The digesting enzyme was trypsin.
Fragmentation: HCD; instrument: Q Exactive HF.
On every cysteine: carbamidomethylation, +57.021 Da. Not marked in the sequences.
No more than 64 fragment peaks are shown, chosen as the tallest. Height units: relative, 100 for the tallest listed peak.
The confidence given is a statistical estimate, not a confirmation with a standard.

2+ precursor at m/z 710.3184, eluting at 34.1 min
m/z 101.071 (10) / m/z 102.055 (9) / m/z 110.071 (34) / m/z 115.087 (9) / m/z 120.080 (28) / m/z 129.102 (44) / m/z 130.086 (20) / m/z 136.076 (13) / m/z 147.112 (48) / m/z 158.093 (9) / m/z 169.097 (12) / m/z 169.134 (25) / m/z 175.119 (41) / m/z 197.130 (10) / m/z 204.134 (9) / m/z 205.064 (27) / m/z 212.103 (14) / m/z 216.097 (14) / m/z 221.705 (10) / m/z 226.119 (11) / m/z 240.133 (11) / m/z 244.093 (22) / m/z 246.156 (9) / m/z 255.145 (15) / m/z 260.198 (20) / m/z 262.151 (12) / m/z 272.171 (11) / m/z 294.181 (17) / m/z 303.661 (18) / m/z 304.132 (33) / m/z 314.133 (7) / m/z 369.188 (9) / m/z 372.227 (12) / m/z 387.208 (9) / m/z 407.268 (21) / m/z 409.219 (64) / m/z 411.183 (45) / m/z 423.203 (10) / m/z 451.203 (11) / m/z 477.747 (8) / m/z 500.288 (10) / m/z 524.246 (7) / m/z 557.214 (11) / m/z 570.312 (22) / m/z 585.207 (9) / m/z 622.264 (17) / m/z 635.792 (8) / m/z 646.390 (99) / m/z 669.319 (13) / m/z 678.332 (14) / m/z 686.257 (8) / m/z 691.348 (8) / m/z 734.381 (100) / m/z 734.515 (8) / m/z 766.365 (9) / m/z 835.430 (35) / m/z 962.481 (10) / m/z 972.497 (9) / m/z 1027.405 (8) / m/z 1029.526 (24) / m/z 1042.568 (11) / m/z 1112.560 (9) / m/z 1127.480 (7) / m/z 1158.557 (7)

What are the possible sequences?
NEM(ox)GHTPLDYAR
Conf.: 99%

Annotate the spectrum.
| m/z | ion |
|---|---|
| 102.055 | E immonium |
| 110.071 | H immonium |
| 136.076 | Y immonium |
| 158.093 | y(1)-NH3 |
| 175.119 | y(1) |
| 216.097 | a(2) |
| 244.093 | b(2) |
| 246.156 | y(2) |
| 409.219 | y(3) |
| 477.747 | y(8)-H2O²⁺ |
| 524.246 | y(4) |
| 557.214 | a(5) |
| 585.207 | b(5) |
| 686.257 | b(6) |
| 734.381 | y(6) |
| 835.430 | y(7) |
| 972.497 | y(8) |

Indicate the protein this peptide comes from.
Mitochondrial disaggregase (CLPB, Q9H078, Homo sapiens), residues 296 to 307.

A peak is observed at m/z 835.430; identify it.
The ion y(7) gives the peak at m/z 835.430; it corresponds to the last 7 residues (TPLDYAR), charge 1+.

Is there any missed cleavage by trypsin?
No, none.